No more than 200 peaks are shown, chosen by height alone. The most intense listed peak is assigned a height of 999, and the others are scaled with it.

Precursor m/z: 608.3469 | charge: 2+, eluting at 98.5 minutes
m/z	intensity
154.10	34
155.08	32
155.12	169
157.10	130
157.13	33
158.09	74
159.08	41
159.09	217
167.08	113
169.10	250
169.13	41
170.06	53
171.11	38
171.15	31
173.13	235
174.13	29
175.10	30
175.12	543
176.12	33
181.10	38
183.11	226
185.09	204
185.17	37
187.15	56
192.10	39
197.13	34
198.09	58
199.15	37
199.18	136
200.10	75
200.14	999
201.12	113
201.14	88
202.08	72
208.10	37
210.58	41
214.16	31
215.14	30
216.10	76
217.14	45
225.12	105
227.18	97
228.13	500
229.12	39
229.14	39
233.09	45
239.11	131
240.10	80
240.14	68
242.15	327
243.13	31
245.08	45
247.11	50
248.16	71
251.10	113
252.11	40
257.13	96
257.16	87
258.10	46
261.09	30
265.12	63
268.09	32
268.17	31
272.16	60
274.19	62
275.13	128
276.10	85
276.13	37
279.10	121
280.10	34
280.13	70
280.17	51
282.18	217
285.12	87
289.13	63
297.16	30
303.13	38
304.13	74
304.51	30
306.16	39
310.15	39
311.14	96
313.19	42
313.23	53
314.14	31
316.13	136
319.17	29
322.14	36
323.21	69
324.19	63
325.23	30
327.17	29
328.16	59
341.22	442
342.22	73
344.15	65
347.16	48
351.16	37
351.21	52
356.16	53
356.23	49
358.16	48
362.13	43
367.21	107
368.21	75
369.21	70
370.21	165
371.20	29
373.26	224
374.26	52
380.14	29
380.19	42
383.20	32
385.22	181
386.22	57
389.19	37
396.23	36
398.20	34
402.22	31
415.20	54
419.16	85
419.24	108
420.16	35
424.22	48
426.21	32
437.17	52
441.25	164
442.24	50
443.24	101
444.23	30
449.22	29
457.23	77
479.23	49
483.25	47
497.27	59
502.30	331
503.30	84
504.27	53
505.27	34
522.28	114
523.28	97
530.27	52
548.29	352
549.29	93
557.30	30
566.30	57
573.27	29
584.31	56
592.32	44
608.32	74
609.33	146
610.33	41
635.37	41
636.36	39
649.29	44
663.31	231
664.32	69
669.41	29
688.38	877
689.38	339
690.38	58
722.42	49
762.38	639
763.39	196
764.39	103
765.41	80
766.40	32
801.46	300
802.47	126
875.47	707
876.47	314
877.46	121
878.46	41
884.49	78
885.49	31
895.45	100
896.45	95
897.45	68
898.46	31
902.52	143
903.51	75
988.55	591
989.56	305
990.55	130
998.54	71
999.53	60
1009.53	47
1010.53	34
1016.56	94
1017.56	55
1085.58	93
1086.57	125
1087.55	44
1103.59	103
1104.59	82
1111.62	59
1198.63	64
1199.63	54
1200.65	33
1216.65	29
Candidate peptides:
1. NLLIVDEIMR: probable, 90%
Modifications: none; Theoretical neutral mass: 1214.6693 Da; Order not shown by the fragments: N1-L2
Identified fragments: a2 (200.14); y7 (875.47); y6 (762.38); y8 (988.55); y1 (175.12); b2 (228.13); b3 (341.22); y4 (548.29); y7 iso1 (876.47); y8 iso1 (989.56); y5 (663.31); y6 iso1 (763.39); y7 iso2 (877.46); y3 (419.24); y6 iso2 (764.39); y4 iso1 (549.29); a2 iso1 (201.14); IVDE internal (457.23); y1-NH3 (158.09); b3 iso1 (342.22); b3-H2O (323.21); y5 iso1 (664.32); VDE internal (344.15); y2-NH3 (289.13); b3-NH3 (324.19); a3 (313.23); DEI internal (358.16); b2 iso1 (229.14); y2 (306.16); y1 iso1 (176.12); y3-NH3 (402.22)

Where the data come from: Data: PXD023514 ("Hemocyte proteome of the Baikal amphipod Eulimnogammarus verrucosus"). Descriptive proteome of circulating hemocytes from the Lake Baikal endemic amphipod Eulimnogammarus verrucosus, to catalogue hemocyte proteins including immune-related ones. Two protein extracts were prepared, one with and one without SDS to improve membrane protein recovery, each measured in three technical replicates. Sample conditions: organism: Eulimnogammarus verrucosus; material: hemocytes. Cleavage enzyme: trypsin. The mass spectrometer was Q Exactive.